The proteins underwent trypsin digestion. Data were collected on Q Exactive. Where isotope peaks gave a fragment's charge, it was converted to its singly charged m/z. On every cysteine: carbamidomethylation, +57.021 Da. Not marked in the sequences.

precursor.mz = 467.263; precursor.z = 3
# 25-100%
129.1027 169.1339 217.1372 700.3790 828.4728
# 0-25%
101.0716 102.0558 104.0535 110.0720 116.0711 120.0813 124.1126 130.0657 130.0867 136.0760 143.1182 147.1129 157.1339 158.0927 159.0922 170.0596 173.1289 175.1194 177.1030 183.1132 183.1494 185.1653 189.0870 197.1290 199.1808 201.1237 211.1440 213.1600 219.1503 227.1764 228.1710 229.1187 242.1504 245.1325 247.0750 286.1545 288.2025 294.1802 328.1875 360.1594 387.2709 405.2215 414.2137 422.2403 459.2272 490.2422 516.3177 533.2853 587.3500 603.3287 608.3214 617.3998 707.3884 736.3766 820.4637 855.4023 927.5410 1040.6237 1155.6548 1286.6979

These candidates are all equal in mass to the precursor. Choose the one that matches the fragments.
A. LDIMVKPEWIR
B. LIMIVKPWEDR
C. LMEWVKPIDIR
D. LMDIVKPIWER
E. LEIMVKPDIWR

Chosen: D (LMDIVKPIWER).

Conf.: firm
Annotated peaks:
- 175.1194: y1
- 490.2422: y3
- 603.3287: y4
- 700.3790: y5
- 828.4728: y6
- 927.5410: y7
- 1040.6237: y8
- 1155.6548: y9
- 1286.6979: y10
- 245.1325: b2
- 360.1594: b3
- 158.0927: y1-NH3
- 286.1545: y2-H2O
- 217.1372: a2
- 183.1494: PI-CO internal
- 185.1653: IV-CO internal
- 201.1237: DI-CO internal
- 211.1440: PI internal
- 213.1600: IV internal
- 228.1710: VK internal
- 229.1187: DI internal
- 247.0750: MD internal
- 328.1875: DIV internal
- 459.2272: MDIV internal
- 102.0558: Imm-E
- 104.0535: Imm-M
- 159.0922: Imm-W